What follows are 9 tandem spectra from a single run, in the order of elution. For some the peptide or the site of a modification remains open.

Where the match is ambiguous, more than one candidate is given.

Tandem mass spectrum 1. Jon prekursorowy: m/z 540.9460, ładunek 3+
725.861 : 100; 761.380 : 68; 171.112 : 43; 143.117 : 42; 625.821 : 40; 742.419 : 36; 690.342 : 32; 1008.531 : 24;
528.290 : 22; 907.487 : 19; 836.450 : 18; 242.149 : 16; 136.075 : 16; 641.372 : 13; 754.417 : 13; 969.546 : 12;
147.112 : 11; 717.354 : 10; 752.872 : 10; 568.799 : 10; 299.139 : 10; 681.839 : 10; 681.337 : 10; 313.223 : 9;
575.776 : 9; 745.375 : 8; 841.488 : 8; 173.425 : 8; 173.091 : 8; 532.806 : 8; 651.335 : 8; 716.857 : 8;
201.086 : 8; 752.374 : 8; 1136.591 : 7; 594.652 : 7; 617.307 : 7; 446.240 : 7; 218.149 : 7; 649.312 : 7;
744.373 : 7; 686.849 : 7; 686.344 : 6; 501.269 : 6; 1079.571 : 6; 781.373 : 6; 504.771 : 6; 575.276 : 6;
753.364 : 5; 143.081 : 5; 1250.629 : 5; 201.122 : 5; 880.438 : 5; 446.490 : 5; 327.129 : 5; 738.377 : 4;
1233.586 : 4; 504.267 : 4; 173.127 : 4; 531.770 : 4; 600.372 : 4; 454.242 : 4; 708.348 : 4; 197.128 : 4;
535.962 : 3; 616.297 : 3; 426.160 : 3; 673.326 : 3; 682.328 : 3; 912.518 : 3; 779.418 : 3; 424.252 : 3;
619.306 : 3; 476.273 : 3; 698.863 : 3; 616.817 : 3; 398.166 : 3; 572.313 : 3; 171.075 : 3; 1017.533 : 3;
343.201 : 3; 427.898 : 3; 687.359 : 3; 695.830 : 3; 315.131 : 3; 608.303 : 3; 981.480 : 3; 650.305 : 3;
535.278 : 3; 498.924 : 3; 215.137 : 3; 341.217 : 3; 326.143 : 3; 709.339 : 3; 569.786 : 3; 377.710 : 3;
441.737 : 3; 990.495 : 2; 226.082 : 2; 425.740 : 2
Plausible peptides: unknown

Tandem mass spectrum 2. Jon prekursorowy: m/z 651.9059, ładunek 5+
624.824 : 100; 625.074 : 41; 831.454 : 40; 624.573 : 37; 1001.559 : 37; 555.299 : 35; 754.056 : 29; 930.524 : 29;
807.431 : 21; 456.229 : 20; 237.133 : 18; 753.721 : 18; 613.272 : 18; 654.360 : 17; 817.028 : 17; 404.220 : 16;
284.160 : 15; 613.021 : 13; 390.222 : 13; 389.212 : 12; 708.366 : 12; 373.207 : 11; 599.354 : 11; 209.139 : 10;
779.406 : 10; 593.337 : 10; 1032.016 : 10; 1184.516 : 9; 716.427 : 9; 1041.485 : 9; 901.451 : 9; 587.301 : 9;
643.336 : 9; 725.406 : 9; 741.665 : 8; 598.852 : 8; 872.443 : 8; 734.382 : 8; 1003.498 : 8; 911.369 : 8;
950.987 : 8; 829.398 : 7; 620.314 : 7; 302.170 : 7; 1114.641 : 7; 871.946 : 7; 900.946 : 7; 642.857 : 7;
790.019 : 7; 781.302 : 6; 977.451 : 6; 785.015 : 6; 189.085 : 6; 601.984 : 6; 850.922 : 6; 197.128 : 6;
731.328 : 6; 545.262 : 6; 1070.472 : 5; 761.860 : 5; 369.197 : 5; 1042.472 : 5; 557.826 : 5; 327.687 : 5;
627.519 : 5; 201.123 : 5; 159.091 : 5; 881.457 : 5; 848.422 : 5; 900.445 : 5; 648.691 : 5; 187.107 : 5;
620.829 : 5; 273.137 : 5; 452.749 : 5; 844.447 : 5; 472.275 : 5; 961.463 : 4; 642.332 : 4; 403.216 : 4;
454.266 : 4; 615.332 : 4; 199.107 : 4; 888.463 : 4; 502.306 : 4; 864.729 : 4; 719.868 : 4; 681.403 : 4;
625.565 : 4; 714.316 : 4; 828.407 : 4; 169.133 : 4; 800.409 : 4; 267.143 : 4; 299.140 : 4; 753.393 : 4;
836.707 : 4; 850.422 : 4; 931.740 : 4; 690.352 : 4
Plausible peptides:
  GVHK[+58.0055]VEVPESWKNC[+58.0055]EDEGLDYAVVSHGR (35%)
Matched peaks: y5 555.299; b7 807.431; y4 456.229; y6 654.360; y21^3 817.028; b7^2 404.220; b6 708.366; b20^2 1184.516; y11^2 587.301; y7 725.406; y19^3 741.665; y9 1003.498; b8^3 302.170; b20^3 790.019; b16^2 977.451; b18^2 1070.472; y3 369.197; y6^2 327.687; W immonium 159.091; b8^2 452.749; y8 888.463; b6-H2O 690.352

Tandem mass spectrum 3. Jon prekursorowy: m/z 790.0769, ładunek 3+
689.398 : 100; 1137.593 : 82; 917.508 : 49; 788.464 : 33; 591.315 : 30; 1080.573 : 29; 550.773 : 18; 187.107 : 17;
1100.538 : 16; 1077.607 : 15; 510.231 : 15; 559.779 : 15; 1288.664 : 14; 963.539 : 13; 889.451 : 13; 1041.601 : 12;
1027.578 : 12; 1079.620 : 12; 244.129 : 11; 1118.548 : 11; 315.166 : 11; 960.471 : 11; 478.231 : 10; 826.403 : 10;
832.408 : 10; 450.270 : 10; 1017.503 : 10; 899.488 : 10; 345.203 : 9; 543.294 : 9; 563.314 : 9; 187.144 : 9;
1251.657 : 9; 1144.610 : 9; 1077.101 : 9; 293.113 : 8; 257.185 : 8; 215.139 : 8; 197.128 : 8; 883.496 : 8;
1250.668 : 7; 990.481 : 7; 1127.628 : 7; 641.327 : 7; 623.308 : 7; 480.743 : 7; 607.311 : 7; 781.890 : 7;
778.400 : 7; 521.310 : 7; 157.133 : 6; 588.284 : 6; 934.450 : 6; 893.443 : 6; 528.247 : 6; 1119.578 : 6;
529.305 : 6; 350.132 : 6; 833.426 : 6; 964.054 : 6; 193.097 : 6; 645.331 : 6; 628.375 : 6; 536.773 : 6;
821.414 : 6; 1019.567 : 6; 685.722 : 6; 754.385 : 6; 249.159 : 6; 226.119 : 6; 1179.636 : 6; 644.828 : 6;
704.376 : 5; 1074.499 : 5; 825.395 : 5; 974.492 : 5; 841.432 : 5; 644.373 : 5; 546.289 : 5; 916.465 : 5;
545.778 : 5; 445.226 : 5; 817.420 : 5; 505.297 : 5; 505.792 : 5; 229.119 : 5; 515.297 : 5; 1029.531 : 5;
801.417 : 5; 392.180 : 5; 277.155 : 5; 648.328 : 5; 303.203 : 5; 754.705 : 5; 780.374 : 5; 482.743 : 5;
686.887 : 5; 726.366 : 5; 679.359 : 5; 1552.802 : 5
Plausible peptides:
  AGK[+58.0055]YLPSGGAGTLGYEVPAAFGVK (70%)
Matched peaks: y7 689.398; y11 1137.593; y9 917.508; y8 788.464; b5 591.315; y10 1080.573; b12-H2O^2 550.773; b12-H2O 1100.538; b12^2 559.779; b14 1288.664; b9 889.451; int. GK[+58.0055] 244.129; b12 1118.548; b3 315.166; b10 960.471; b4 478.231; b8 832.408; y4 450.270; b11 1017.503; y9-H2O 899.488; y7^2 345.203; int. PAAFGV 543.294; int. TL-CO 187.144; int. YE 293.113; int. TL 215.139; int. VP 197.128; y12 1250.668; b10^2 480.743; b13-H2O^2 607.311; b16-H2O^2 781.890; y5 521.310; y11-H2O 1119.578; int. GYE 350.132; b14^2 isotope 645.331; int. YL-CO 249.159; b14^2 644.828; b9^2 445.226; int. EV 229.119; int. YEV 392.180; int. YL 277.155; y3 303.203; b15^2 726.366

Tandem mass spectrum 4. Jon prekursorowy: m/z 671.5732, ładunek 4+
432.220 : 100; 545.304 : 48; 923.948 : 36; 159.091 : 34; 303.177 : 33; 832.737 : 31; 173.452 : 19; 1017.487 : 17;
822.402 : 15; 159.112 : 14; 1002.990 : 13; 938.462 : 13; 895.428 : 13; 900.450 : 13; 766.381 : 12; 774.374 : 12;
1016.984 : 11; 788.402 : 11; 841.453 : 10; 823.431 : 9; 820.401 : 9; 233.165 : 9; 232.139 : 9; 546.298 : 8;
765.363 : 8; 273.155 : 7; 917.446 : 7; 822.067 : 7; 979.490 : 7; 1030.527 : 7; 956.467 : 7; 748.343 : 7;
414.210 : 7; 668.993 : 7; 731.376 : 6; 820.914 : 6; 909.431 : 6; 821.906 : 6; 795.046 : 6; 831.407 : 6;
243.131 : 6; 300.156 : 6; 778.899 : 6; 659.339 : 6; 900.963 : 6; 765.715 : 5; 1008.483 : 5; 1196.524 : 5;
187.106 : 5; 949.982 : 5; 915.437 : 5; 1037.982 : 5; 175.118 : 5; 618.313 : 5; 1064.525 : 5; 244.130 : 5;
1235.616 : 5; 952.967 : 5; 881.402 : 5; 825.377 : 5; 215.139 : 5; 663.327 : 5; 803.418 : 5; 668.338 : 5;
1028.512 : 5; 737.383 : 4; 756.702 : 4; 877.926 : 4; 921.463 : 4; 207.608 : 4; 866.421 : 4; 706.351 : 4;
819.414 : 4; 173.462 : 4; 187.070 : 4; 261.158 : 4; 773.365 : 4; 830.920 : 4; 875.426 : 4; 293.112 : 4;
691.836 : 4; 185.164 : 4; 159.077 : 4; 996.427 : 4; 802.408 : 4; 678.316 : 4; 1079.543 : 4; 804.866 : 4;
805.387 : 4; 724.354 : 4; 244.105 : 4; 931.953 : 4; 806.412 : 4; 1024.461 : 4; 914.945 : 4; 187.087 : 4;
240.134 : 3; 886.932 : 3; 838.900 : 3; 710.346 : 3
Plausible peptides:
  IFDK[+42.0106]YGVDPAQM[+15.9949]ETIEGWIEAGR (25%)
  [+42.0106]-IFDKYGVDPAQM[+15.9949]ETIEGWIEAGR (10%)
Matched peaks, taking the likeliest candidate: y4 432.220; y5 545.304; W immonium 159.091; y3 303.177; b6 766.381; y7 788.402; a2 233.165; y2 232.139; b4 546.298; y5^2 273.155; y8 917.446; y9 1030.527; y4-H2O 414.210; y6 731.376; int. IEG 300.156; y1 175.118; y4-H2O^2 207.608; b2 261.158

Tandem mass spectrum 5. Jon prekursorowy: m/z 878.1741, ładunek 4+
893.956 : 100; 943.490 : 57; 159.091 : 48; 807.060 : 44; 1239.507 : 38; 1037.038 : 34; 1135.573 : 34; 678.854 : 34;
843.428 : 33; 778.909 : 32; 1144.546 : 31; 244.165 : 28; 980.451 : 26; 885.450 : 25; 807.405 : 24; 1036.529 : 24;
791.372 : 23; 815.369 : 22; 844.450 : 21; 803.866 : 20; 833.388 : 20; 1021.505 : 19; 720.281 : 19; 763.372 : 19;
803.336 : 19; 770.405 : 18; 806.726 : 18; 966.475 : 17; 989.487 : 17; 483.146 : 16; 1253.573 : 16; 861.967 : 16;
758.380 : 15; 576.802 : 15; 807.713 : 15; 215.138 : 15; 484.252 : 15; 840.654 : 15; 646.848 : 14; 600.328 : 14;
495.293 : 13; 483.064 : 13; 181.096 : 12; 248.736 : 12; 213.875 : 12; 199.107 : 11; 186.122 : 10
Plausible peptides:
  TPEYNDLFSGDPTWVTESIGGIGIDGRHM[+15.9949]VTK with an M+1 precursor (90%)
Modified residues: oxidation on M29 | Formula: C154H234N40O52S
Matched peaks: y17^2 893.956; y18^2 943.490; W immonium 159.091; b11 1239.507; y19^2 isotope 1037.038; y21^2 1135.573; y13^2 678.854; y16^2 843.428; y15^2 778.909; y17-NH3^2 885.450; y19^2 1036.529; y7 844.450; b6 720.281; y6-NH3 770.405; int. PTWV 484.252; b2-H2O 181.096; b2 199.107

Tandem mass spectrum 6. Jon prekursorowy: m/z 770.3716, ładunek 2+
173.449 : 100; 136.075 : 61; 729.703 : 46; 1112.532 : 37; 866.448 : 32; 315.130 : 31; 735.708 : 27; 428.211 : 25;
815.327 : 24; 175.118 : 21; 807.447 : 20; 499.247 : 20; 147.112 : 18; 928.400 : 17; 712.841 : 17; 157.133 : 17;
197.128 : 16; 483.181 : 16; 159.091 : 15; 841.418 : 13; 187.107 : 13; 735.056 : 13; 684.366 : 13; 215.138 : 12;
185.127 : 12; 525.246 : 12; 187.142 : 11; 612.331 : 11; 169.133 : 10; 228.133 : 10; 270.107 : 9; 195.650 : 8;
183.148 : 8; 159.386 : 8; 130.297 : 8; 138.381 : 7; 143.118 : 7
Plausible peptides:
  [+27.9949]-TANIALIC[+58.0055]YADGTK (35%)
Matched peaks: Y immonium 136.075; y10 1112.532; b3 315.130; b4 428.211; y7 815.327; b5 499.247; y1 147.112; y8 928.400; b6 612.331

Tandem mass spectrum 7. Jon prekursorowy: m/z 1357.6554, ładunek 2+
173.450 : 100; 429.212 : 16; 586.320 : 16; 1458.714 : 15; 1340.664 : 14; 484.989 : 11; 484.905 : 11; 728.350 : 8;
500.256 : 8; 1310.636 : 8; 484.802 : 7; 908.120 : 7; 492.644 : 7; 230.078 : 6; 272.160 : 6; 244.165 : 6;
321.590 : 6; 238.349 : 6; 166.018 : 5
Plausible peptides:
  IWELADPC[+58.0055]VAVANTEGLEGTPNEVK with an M+1 precursor (60%)
Matched peaks: b3 429.212; y5 586.320; y14 1458.714; b6 728.350

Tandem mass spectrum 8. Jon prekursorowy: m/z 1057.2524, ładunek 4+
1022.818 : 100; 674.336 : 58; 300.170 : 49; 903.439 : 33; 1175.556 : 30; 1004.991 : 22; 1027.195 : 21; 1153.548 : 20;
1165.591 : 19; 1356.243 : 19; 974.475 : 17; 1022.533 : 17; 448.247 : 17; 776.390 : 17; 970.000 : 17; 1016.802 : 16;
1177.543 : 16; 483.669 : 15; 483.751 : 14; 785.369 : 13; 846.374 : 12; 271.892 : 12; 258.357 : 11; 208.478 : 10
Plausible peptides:
  LWIEYALSPDC[+58.0055]VDHAKEN[+0.9840]GSYQFLVLSNATQPEEATK (55%)
Matched peaks: y6 674.336; b2 300.170; y8 903.439; y11 1175.556; y18-NH3^2 1004.991; y9 974.475; y4 448.247; b6 776.390; y17^2 970.000; y7-NH3 785.369

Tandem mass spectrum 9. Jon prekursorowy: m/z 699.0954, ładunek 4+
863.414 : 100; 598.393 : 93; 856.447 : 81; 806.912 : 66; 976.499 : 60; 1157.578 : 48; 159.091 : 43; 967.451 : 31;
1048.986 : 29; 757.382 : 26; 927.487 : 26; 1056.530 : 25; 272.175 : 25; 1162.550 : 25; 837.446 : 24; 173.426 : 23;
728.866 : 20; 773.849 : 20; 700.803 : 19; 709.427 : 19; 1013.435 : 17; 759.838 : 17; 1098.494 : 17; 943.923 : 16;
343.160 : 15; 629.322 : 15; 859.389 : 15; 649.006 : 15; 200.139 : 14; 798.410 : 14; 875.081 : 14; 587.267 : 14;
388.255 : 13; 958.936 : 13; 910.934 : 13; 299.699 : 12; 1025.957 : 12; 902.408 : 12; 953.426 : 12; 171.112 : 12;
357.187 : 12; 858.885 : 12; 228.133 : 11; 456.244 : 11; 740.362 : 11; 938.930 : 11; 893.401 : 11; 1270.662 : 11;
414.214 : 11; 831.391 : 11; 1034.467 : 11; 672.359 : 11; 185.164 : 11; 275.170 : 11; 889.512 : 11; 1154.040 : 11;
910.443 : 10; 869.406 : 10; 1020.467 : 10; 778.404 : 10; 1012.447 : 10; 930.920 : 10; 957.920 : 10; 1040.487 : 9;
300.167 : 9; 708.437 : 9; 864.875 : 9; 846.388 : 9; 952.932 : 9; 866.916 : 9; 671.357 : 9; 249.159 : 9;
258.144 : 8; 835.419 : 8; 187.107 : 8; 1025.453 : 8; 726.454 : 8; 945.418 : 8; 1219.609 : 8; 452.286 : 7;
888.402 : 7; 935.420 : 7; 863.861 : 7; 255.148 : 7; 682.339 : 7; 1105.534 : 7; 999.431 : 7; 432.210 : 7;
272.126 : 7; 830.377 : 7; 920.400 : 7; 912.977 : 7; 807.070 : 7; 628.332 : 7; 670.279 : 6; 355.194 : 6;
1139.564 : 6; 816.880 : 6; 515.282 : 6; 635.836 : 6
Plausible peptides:
  AVWLNIYNSADNFLGSTYQPLLQK, carrying a potassium ion in place of a proton (+37.956 Da) at an undetermined site (90%)
Matched peaks: y5 598.393; W immonium 159.091; y17^2 967.451; y18^2 1048.986; y20^2 1162.550; y6-NH3 709.427; y3 388.255; y17-NH3^2 958.936; y5^2 299.699; b2 171.112; b3 357.187; int. WLN 414.214; y14^2 831.391; y2 275.170; y7 889.512; y20-NH3^2 1154.040; y16^2 910.443; y18-NH3^2 1040.487; y15^2 866.916; y2-NH3 258.144; y6 726.454; int. QPLL 452.286; y19^2 1105.534

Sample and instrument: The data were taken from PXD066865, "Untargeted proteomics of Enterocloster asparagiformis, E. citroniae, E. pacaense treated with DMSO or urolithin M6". The sample: material: cell lysate; treatment: vehicle (DMSO); time: 4 h. Proteolysis: trypsin. The peptides were measured on Orbitrap Fusion.